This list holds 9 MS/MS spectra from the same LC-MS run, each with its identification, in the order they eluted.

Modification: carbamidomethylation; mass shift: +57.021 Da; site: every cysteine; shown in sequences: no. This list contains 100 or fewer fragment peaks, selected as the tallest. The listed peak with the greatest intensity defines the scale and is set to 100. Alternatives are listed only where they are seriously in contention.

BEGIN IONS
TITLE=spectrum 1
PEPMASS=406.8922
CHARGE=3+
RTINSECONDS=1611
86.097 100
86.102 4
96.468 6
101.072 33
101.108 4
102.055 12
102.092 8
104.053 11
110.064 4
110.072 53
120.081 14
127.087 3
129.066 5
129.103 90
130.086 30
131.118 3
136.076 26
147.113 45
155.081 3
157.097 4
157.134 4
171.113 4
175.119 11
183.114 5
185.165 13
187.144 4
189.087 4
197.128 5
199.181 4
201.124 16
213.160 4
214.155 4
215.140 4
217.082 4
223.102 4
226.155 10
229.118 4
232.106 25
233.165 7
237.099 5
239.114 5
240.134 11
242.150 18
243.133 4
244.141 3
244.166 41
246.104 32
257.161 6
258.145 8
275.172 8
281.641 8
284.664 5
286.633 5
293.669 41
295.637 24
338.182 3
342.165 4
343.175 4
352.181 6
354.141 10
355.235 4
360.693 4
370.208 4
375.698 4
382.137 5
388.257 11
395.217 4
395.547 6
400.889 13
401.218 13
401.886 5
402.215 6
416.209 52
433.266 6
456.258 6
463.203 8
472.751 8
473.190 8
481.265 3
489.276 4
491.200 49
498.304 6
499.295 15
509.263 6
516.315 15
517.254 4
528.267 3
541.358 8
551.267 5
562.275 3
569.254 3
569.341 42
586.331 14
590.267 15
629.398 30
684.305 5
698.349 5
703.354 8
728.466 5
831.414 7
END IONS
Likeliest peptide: HTDHVIQLQK (0.99)
Mods: none | Molecular formula: C53H87N17O16 | Precursor error: +2.5 ppm | Protein: Tryptophan--tRNA ligase, cytoplasmic (WBGene00101410, A0A2A6CRJ5)
Ions assigned: 86.097 is immonium L/I; 101.072 is immonium Q; 101.108 is immonium K; 110.072 is immonium H; 129.103 is y1-H2O; 130.086 is y1-NH3; 147.113 is y1; 185.165 is internal VI-CO; 189.087 is internal TD-CO; 213.160 is internal VI; 214.155 is internal IQ-CO; 217.082 is internal TD; 237.099 is b4-H2O++; 239.114 is b2; 242.150 is internal IQ; 246.104 is b4++; 257.161 is y2-H2O; 258.145 is y2-NH3; 275.172 is y2; 286.633 is b5-H2O++; 295.637 is b5++; 343.175 is b6-H2O++; 352.181 is b6++; 354.141 is b3; 355.235 is internal IQL; 370.208 is internal QLQ; 388.257 is y3; 400.889 is precursor-H2O+++; 401.218 is precursor-NH3+++; 416.209 is b7++; 433.266 is y7++; 463.203 is a4; 472.751 is b8++; 473.190 is b4-H2O; 491.200 is b4; 498.304 is y4-H2O; 516.315 is y4; 528.267 is b9-NH3++; 562.275 is a5; 590.267 is b5; 629.398 is y5; 703.354 is b6; 728.466 is y6; 831.414 is b7

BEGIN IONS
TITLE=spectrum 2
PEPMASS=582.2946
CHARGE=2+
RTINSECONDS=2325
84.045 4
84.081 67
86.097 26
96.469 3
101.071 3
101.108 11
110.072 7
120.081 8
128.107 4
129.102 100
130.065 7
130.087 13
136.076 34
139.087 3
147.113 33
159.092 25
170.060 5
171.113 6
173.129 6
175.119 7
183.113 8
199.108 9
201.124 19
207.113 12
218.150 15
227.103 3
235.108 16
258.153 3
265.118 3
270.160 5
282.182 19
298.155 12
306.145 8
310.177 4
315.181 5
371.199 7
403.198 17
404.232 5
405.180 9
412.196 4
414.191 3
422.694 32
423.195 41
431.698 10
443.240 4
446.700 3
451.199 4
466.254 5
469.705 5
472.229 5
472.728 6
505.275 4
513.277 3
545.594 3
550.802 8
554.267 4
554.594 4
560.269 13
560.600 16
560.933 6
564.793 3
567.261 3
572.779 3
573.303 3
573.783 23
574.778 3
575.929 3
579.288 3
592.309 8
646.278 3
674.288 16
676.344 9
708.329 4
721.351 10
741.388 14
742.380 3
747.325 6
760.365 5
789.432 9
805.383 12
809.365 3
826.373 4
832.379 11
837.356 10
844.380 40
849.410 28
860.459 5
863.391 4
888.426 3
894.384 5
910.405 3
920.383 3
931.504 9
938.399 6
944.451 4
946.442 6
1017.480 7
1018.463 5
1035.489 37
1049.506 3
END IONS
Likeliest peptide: KWQESTWAK (0.99)
Mods: none | Molecular formula: C54H78N14O15 | Precursor error: -2.1 ppm
Ions assigned: 84.045 is immonium E-H2O; 84.081 is immonium K-NH3; 101.071 is immonium Q; 101.108 is a1; 129.102 is y1-H2O; 130.087 is y1-NH3; 147.113 is y1; 159.092 is immonium W; 201.124 is y2-NH3; 218.150 is y2; 298.155 is b2-NH3; 315.181 is b2; 404.232 is y3; 443.240 is b3; 505.275 is y4; 554.267 is b4-H2O; 573.783 is precursor-NH3++; 592.309 is y5; 721.351 is y6; 760.365 is b6; 832.379 is y7-NH3; 849.410 is y7; 946.442 is b7; 1017.480 is b8; 1018.463 is y8-NH3; 1035.489 is y8

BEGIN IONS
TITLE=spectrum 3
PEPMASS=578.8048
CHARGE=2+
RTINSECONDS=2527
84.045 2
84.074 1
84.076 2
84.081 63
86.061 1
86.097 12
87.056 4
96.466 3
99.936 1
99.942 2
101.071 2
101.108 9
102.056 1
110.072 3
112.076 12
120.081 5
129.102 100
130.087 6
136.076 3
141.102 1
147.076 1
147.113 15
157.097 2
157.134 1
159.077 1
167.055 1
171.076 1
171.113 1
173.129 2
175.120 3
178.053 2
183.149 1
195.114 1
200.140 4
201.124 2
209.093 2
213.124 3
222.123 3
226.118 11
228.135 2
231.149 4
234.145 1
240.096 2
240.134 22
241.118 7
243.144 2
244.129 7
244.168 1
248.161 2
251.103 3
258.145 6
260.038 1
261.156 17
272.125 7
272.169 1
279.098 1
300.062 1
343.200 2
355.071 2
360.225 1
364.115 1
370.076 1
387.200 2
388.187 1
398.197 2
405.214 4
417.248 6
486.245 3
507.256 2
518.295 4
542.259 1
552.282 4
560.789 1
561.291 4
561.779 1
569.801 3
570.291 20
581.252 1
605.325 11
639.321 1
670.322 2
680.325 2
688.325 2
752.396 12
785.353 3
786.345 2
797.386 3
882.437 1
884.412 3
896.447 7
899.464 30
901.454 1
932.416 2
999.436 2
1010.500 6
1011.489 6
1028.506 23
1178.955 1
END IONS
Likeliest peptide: KEFFSTGVNK (0.99)
Mods: none | Molecular formula: C53H81N13O16 | Precursor error: +2.3 ppm | Protein: Carnitine O-palmitoyltransferase (WBGene00099506, A0A8R1U8Q9)
Ions assigned: 84.045 is immonium E-H2O; 84.081 is immonium K-NH3; 87.056 is immonium N; 101.108 is a1; 102.056 is immonium E; 120.081 is immonium F; 129.102 is y1-H2O; 130.087 is y1-NH3; 147.113 is y1; 157.097 is internal GV; 159.077 is internal TG; 240.134 is b2-H2O; 241.118 is b2-NH3; 243.144 is y2-H2O; 244.129 is y2-NH3; 258.145 is b2; 261.156 is y2; 343.200 is y3-NH3; 360.225 is y3; 387.200 is b3-H2O; 388.187 is b3-NH3; 405.214 is b3; 417.248 is y4; 518.295 is y5; 552.282 is b4; 569.801 is precursor-H2O++; 570.291 is precursor-NH3++; 605.325 is y6; 639.321 is b5; 752.396 is y7; 797.386 is b7; 882.437 is y8-NH3; 896.447 is b8; 899.464 is y8; 1010.500 is b9; 1011.489 is y9-NH3; 1028.506 is y9

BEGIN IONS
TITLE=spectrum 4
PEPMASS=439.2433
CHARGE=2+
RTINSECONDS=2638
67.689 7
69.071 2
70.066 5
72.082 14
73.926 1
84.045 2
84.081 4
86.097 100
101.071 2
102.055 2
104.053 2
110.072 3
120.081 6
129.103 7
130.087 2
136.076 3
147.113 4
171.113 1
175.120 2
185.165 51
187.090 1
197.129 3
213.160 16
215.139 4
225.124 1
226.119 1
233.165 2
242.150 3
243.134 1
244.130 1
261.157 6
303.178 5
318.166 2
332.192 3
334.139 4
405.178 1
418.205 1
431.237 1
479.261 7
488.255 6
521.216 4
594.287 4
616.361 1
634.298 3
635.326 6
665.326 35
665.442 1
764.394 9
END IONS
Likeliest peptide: IVADFANK (0.99)
Mods: none | Molecular formula: C40H64N10O12 | Precursor error: +1.7 ppm | Protein: Dynamin-like GTPase OPA1, mitochondrial (WBGene00093685, A0A2A6CWW0)
Ions assigned: 72.082 is immonium V; 84.081 is immonium K-NH3; 86.097 is immonium L/I; 120.081 is immonium F; 129.103 is y1-H2O; 130.087 is y1-NH3; 147.113 is y1; 171.113 is internal VA; 185.165 is a2; 213.160 is b2; 244.130 is y2-NH3; 261.157 is y2; 332.192 is y3; 334.139 is internal ADF; 405.178 is internal ADFA; 479.261 is y4; 594.287 is y5; 665.326 is y6; 764.394 is y7

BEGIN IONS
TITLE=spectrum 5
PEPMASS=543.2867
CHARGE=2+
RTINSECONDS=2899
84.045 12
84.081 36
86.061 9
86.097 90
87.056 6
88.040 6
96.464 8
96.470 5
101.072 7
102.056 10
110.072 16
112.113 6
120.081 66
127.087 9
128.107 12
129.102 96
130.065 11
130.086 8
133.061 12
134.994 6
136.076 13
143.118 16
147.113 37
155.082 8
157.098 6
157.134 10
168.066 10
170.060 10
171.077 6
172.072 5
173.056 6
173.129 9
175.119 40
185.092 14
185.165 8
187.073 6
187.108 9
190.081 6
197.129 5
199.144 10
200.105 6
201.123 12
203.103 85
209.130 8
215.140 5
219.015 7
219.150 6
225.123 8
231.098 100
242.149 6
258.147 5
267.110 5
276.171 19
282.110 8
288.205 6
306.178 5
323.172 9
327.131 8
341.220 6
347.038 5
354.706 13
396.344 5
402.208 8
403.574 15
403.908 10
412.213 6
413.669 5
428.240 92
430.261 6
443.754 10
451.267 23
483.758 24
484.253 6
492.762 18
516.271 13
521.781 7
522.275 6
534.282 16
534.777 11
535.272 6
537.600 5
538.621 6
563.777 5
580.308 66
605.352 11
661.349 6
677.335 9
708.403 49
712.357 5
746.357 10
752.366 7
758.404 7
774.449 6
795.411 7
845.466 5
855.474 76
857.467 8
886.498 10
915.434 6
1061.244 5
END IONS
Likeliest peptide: TEFKEYLR (0.99)
Mods: none | Molecular formula: C50H76N12O15 | Precursor error: +3.3 ppm
Ions assigned: 84.045 is immonium E-H2O; 84.081 is immonium K-NH3; 86.097 is immonium L/I; 102.056 is immonium E; 120.081 is immonium F; 136.076 is immonium Y; 175.119 is y1; 203.103 is a2; 231.098 is b2; 258.147 is internal KE; 276.171 is internal FK; 288.205 is y2; 354.706 is y5++; 428.240 is y6++; 451.267 is y3; 483.758 is y7-H2O++; 484.253 is y7-NH3++; 492.762 is y7++; 534.282 is precursor-H2O++; 534.777 is precursor-NH3++; 580.308 is y4; 708.403 is y5; 855.474 is y6

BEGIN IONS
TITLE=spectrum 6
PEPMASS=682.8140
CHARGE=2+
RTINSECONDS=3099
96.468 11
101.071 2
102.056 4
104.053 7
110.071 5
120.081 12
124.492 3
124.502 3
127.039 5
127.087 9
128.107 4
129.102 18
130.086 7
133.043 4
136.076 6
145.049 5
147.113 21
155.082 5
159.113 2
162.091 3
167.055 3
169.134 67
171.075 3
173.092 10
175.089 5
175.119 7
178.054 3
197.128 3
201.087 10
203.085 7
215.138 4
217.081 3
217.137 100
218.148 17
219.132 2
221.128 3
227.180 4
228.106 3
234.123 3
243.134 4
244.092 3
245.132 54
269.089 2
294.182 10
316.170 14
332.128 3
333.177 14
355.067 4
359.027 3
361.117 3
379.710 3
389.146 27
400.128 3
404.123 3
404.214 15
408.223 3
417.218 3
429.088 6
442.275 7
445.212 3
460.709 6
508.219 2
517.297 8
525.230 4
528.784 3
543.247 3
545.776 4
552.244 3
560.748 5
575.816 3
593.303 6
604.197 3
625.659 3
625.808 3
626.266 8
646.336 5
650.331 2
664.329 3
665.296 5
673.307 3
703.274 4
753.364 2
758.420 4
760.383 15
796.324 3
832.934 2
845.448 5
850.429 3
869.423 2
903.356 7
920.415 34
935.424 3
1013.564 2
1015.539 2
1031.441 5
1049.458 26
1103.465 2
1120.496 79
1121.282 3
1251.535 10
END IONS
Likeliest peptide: LMAECNELADAK (0.99)
Mods: only the fixed ones | Molecular formula: C55H93N15O21S2 | Precursor error: +1.7 ppm | Protein: Lmn-1 (WBGene00204950, A0A2A6BL76)
Ions assigned: 102.056 is immonium E; 104.053 is immonium M; 129.102 is y1-H2O; 130.086 is y1-NH3; 133.043 is immonium C(cam); 147.113 is y1; 173.092 is internal AE-CO; 175.089 is internal MA-CO; 201.087 is internal AE; 203.085 is internal MA; 215.138 is internal EL-CO; 217.137 is a2; 218.148 is y2; 243.134 is internal EL; 244.092 is internal NE; 245.132 is b2; 316.170 is b3; 332.128 is internal MAE; 333.177 is y3; 361.117 is internal AEC; 404.123 is internal ECN; 404.214 is y4; 417.218 is a4; 445.212 is b4; 460.709 is y8++; 517.297 is y5; 525.230 is y9++; 560.748 is y10++; 626.266 is y11++; 646.336 is y6; 760.383 is y7; 920.415 is y8; 1031.441 is y9-H2O; 1049.458 is y9; 1103.465 is y10-NH3; 1120.496 is y10; 1251.535 is y11

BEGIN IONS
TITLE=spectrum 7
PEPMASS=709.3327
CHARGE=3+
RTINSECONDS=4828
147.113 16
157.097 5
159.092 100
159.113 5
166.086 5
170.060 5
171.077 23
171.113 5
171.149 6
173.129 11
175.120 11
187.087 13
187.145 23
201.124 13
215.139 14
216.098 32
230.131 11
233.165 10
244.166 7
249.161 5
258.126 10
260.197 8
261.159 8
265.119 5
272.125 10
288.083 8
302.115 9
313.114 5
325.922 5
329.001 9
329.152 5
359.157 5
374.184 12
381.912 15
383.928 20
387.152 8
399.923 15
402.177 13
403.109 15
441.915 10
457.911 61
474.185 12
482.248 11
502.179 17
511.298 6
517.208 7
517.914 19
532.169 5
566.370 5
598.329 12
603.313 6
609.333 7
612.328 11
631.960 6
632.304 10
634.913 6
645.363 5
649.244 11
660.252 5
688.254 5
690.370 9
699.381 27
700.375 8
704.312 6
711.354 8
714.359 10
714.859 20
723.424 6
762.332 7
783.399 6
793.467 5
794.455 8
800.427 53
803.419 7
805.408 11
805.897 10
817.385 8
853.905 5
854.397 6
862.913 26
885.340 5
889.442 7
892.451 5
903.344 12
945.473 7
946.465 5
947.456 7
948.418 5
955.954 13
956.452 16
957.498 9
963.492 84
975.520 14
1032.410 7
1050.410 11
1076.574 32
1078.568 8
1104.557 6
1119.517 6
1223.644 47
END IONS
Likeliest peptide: SGAWDDDGVFIYTTSNHIK (0.99)
Mods: none | Molecular formula: C95H136N24O32 | Precursor error: +0.5 ppm | Protein: Copa-1 (WBGene00093474, A0A2A6BLS7)
Ions assigned: 147.113 is y1; 157.097 is internal GV; 159.092 is immonium W; 216.098 is b3; 230.131 is internal AW-CO; 233.165 is internal FI-CO; 258.126 is internal AW; 260.197 is y2; 261.159 is internal FI; 265.119 is internal YT; 272.125 is internal DGV; 288.083 is internal DDG; 302.115 is internal WD; 374.184 is a4; 387.152 is internal DDGV; 402.177 is b4; 403.109 is internal DDDG; 482.248 is y8++; 511.298 is y4; 517.208 is b5; 532.169 is internal WDDD; 598.329 is y5; 603.313 is y10-H2O++; 612.328 is y10++; 690.370 is y12++; 699.381 is y6; 783.399 is y7-NH3; 800.427 is y7; 805.408 is y14++; 853.905 is y15-H2O++; 854.397 is y15-NH3++; 862.913 is y15++; 885.340 is b9-H2O; 903.344 is b9; 945.473 is y8-H2O; 946.465 is y8-NH3; 955.954 is y16++; 956.452 is y16++ isotope; 963.492 is y8; 1032.410 is b10-H2O; 1050.410 is b10; 1076.574 is y9; 1223.644 is y10

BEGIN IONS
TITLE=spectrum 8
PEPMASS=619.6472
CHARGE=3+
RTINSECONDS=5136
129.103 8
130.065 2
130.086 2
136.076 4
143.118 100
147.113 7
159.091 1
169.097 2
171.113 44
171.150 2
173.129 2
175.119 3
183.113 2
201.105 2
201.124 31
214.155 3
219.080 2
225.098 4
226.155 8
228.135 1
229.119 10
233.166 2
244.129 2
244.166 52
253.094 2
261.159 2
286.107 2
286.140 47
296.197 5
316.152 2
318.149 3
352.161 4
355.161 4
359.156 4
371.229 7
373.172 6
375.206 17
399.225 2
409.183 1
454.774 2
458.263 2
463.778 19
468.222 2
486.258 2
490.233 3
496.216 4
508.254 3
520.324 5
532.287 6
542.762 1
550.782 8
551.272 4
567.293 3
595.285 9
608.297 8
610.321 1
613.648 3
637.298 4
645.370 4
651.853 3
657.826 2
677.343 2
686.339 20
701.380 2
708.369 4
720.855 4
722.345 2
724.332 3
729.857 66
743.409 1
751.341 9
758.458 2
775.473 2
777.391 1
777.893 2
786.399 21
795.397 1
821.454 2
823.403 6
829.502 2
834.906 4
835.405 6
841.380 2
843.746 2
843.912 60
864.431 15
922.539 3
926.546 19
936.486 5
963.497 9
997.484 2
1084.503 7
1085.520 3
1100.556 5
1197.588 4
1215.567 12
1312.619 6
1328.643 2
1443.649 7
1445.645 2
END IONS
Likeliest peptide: GLDISGVDHVINFDMPK (0.99)
Mods: none | Molecular formula: C82H129N21O26S | Precursor error: +3.2 ppm | Protein: RNA helicase (WBGene00100404, A0A2A6BNM1)
Ions assigned: 129.103 is y1-H2O; 130.086 is y1-NH3; 143.118 is a2; 147.113 is y1; 171.113 is b2; 173.129 is internal IS-CO; 183.113 is internal IS-H2O; 201.124 is internal IS; 225.098 is internal DH-CO; 226.155 is y2-H2O; 228.135 is internal IN; 229.119 is internal LD; 244.129 is internal SGV; 244.166 is y2; 253.094 is internal DH; 286.140 is b3; 316.152 is internal DIS; 352.161 is internal VDH; 359.156 is internal SGVD; 371.229 is a4; 373.172 is internal DISG; 375.206 is y3; 399.225 is b4; 409.183 is internal GVDH; 458.263 is a5; 486.258 is b5; 490.233 is y4; 550.782 is y9++; 608.297 is y10++; 613.648 is precursor-H2O+++; 637.298 is y5; 657.826 is y11++; 686.339 is y12++; 720.855 is y13-H2O++; 729.857 is y13++; 751.341 is y6; 777.391 is y14-H2O++; 777.893 is y14-H2O++ isotope; 786.399 is y14++; 834.906 is y15-H2O++; 835.405 is y15-NH3++; 843.912 is y15++; 864.431 is y7; 963.497 is y8; 1100.556 is y9

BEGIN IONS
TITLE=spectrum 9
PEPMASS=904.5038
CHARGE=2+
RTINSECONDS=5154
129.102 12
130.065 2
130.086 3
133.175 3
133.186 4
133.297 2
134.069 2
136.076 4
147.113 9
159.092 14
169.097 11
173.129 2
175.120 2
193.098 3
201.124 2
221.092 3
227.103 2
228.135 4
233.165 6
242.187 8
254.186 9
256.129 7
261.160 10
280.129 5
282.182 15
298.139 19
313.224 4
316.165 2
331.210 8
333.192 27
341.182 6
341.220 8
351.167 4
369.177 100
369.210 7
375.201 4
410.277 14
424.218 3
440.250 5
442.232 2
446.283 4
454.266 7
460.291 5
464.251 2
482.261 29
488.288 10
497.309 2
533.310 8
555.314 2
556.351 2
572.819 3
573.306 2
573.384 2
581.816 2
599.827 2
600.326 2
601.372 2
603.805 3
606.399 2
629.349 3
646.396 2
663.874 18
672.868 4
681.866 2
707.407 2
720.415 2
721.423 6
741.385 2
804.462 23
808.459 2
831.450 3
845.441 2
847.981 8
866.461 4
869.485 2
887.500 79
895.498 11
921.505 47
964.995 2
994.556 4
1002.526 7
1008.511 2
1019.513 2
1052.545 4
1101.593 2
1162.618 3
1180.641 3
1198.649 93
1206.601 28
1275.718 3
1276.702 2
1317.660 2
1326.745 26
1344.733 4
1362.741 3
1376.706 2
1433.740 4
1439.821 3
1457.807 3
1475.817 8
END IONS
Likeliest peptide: (ac)-ASPAIKPVDPGSLSLWK (0.99)
Mods: acetylation on the N-terminus | Molecular formula: C84H134N20O24 | Precursor error: +2.8 ppm | Protein: Citrate transport protein (WBGene00114954, A0A454XVN8)
Ions assigned: 129.102 is y1-H2O; 130.086 is y1-NH3; 147.113 is y1; 159.092 is immonium W; 169.097 is internal PA; 173.129 is internal SL-CO; 201.124 is internal SL; 242.187 is internal IK; 256.129 is internal SPA; 280.129 is b3-H2O; 282.182 is internal PAI; 298.139 is b3; 313.224 is internal AIK; 316.165 is y2-NH3; 333.192 is y2; 341.182 is a4; 351.167 is b4-H2O; 369.177 is b4; 410.277 is internal PAIK; 440.250 is internal KPVD; 442.232 is internal PGSLS; 446.283 is y3; 454.266 is a5; 464.251 is b5-H2O; 482.261 is b5; 533.310 is y4; 555.314 is internal PGSLSL; 581.816 is b12++; 599.827 is y11++; 600.326 is y11++ isotope; 606.399 is internal PAIKPV; 629.349 is b13-H2O++; 646.396 is y5; 663.874 is y12++; 672.868 is b14-H2O++; 681.866 is b14++; 707.407 is b7; 720.415 is y13++; 804.462 is y15++; 831.450 is b16++; 847.981 is y16++; 869.485 is y8-H2O; 887.500 is y8; 895.498 is precursor-H2O++; 921.505 is b9; 1002.526 is y9; 1101.593 is y10; 1162.618 is b12; 1180.641 is y11-H2O; 1198.649 is y11; 1326.745 is y12; 1362.741 is b14; 1439.821 is y13; 1457.807 is b15-H2O; 1475.817 is b15

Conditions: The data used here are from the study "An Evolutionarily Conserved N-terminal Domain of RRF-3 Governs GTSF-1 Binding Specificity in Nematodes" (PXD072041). The study's record names Caenorhabditis briggsae and Pristionchus pacificus. Gravid adult lysate immunoprecipitation; short SDS-PAGE run, in-gel trypsin digestion, StageTip desalting; nano-LC C18 94 min gradient on Q Exactive Plus, top 10 data-dependent acquisition, label-free quantification with MaxQuant. Sample conditions: material: whole animals (gravid adults); genotype: wild type; treatment: IgG control (rabbit IgG); time: adult; extract: immunoprecipitation. Digested with trypsin. The measurements used Q Exactive Plus as the mass spectrometer and HCD for fragmentation.